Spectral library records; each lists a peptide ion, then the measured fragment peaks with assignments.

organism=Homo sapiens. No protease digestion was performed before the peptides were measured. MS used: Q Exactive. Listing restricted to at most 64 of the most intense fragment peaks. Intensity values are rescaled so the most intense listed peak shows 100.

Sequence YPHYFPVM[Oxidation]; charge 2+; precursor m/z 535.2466
120.074	17	?
129.102	12	?
136.076	21	imm(Y)
149.027	9	?
166.053	100	y(1)+
166.086	25	?
169.133	10	?
170.154	9	?
182.081	6	?
197.128	8	?
226.118	11	?
235.119	17	?
239.095	7	?
265.122	10	y(2)+
273.134	8	?
298.176	6	y(3)-CH4SO+
299.061	71	?
301.129	22	?
344.976	6	?
359.028	13	?
362.174	20	y(3)+
364.621	6	?
380.170	15	b(3)-H2O+
398.183	22	b(3)+
403.184	6	b(6)++
415.036	26	?
430.187	21	?
447.158	7	?
448.200	21	int HYF
476.195	8	?
533.251	10	a(4)+
545.250	21	int PHYF
561.244	19	b(4)+
584.145	14	?
614.158	35	?
615.296	6	?
616.323	6	?
621.261	25	?
644.320	16	?
658.302	6	?
680.317	28	a(5)+
695.421	8	?
708.315	59	b(5)+
711.215	6	?
720.330	10	?
741.374	7	int PHYFPV
745.261	10	?
745.366	23	y(6)-CH4SO+
754.252	30	?
762.369	8	?
775.264	30	?
777.356	22	?
797.255	10	?
805.367	13	b(6)+
811.269	16	?
839.262	72	?
846.343	26	?
876.447	11	?
878.397	18	?
904.432	14	b(7)+
906.397	27	?
910.341	54	?
932.517	17	?
1069.593	7	?
Match probability: 0.99

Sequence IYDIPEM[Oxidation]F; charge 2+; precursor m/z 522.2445
120.075	31	?
129.102	7	?
133.086	7	?
136.076	41	imm(Y)
147.076	6	?
165.055	5	?
166.086	26	y(1)+
167.055	5	?
182.081	9	?
183.149	14	?
199.108	9	?
201.124	7	?
211.144	17	?
216.124	6	?
227.102	29	?
244.129	39	?
249.123	17	y(2)-CH4SO+
249.160	52	a(2)+
259.074	10	?
267.117	4	?
277.085	5	?
277.154	24	b(2)+
279.099	7	?
299.061	11	?
301.060	19	?
310.139	10	?
313.121	38	y(2)+
328.151	7	?
331.099	8	?
348.157	4	?
356.126	10	int PEM[Oxidation]-H2O
360.718	8	?
370.241	6	?
373.154	7	?
374.137	65	int PEM[Oxidation]
391.744	5	?
392.182	100	b(3)+
418.035	7	?
418.995	4	?
449.784	8	?
457.208	6	?
469.113	5	?
475.218	35	y(4)-CH4SO+
477.272	12	a(4)+
485.287	5	?
486.236	6	?
487.121	13	?
489.235	5	int YDIP
494.797	4	?
503.198	5	?
505.267	10	b(4)+
539.216	80	y(4)+
599.116	23	?
614.297	6	?
618.277	7	?
692.941	6	?
699.400	5	?
703.328	11	y(6)-CH4SO+
720.428	25	?
723.045	6	?
731.360	5	b(6)+
765.314	6	?
766.336	10	?
866.390	4	y(7)-CH4SO+
Match probability: 0.99

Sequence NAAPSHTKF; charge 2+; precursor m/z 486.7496
120.079	3	imm(F)
129.102	3	?
141.066	6	?
141.102	3	int AP-CO
158.092	26	a(2)+
166.053	16	?
166.087	3	y(1)+
169.061	5	b(2)-NH3+
169.098	2	int AP
186.087	39	b(2)+
198.087	6	?
223.071	2	?
225.098	2	int SH
229.130	2	a(3)+
230.149	2	int TK
237.091	5	?
239.113	8	b(3)-H2O+
240.098	11	b(3)-NH3+
257.124	16	b(3)+
294.181	2	y(2)+
304.139	5	int PSH-H2O
322.150	5	int PSH
326.148	2	int SHT
334.143	9	?
337.192	2	?
349.200	2	int HTK-H2O
354.141	5	?
367.208	3	int HTK
378.177	2	?
393.191	2	int APSH
394.209	6	y(7)++
395.229	3	y(3)+
399.200	2	?
405.189	4	?
423.198	13	b(5)-H2O+
434.719	3	?
436.229	3	?
455.242	2	?
466.240	2	?
494.239	5	?
514.278	4	y(4)-H2O+
532.286	13	y(4)+
539.289	2	?
551.293	20	int PSHTK
569.307	3	?
596.317	6	?
601.311	3	y(5)-H2O+
604.319	3	?
612.343	7	?
619.322	12	y(5)+
622.328	12	?
640.343	25	?
680.353	5	?
698.361	16	y(6)-H2O+
716.371	100	y(6)+
757.336	3	?
769.399	7	y(7)-H2O+
780.438	9	?
787.409	38	y(7)+
797.393	4	?
808.429	16	?
850.414	2	?
858.450	8	y(8)+
868.427	9	?
Match probability: 0.99

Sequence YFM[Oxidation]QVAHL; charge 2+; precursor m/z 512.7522
120.077	26	?
129.103	15	?
131.118	10	?
136.076	100	imm(Y)
141.102	7	?
165.055	11	?
166.087	29	?
169.097	7	?
173.092	6	?
173.129	7	?
182.081	31	?
183.149	7	?
225.124	7	?
234.134	7	?
235.120	16	?
242.150	7	?
253.117	7	?
269.161	34	y(2)+
279.144	7	?
283.145	62	a(2)+
311.140	8	b(2)+
318.145	8	?
331.099	18	?
340.199	19	y(3)+
357.682	9	y(6)++
392.183	8	?
392.765	7	?
400.197	7	?
424.256	10	?
427.166	11	?
436.230	7	int QVAH
439.267	12	y(4)+
456.753	12	?
477.733	12	?
490.729	7	?
494.175	15	?
535.217	8	?
549.315	7	?
550.300	13	y(5)-NH3+
552.352	10	?
567.327	12	y(5)+
583.270	7	?
629.266	10	?
643.415	7	?
649.366	16	?
650.362	33	y(6)-CH4SO+
651.418	7	?
671.408	9	?
692.323	6	?
701.364	6	?
710.339	7	?
713.438	6	?
714.354	51	y(6)+
740.315	8	?
741.442	13	?
779.478	10	?
784.455	28	?
789.371	6	?
795.429	7	?
797.438	28	?
857.403	15	?
861.426	57	y(7)+
887.409	6	?
1025.592	47	?
Match probability: 0.99

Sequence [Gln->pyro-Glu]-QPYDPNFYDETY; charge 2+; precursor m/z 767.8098
120.079	4	imm(F)
123.044	4	?
133.086	34	?
136.076	100	imm(Y)
147.044	4	?
165.055	34	?
177.112	11	?
181.097	12	a(2)+
182.081	68	y(1)+
209.092	21	b(2)+
212.103	37	int PN
233.093	11	?
237.124	7	?
245.077	12	int DE
251.103	9	int YD-CO
265.118	8	y(2)-H2O+
279.097	46	int YD
283.128	43	y(2)+
314.150	5	?
327.129	7	int DPN
328.112	4	int DET-H2O
331.176	10	?
344.159	8	a(3)+
346.124	9	int DET
359.171	37	int PNF
367.209	8	?
372.155	7	b(3)+
376.151	6	int PYD
397.063	16	?
408.141	6	int YDE
426.165	5	int FYD
441.176	25	?
474.200	7	int DPNF
477.213	14	?
487.182	67	b(4)+
491.177	6	?
494.240	11	?
509.189	12	y(4)-H2O+
522.236	11	int PNFY
583.254	5	?
584.239	6	b(5)+
592.245	7	?
620.236	16	?
637.261	44	int PNFYD
653.259	8	?
670.281	6	a(6)+
672.250	4	y(5)-H2O+
680.270	7	b(6)-H2O+
698.279	27	b(6)+
749.283	5	?
752.286	8	?
799.347	4	?
800.327	9	?
817.348	4	a(7)+
819.324	5	y(6)-H2O+
821.332	4	?
827.340	7	b(7)-H2O+
845.346	97	b(7)+
849.337	5	?
867.353	10	?
881.323	5	?
963.390	4	?
1030.415	13	y(8)-H2O+
1048.420	8	y(8)+
Match probability: 0.99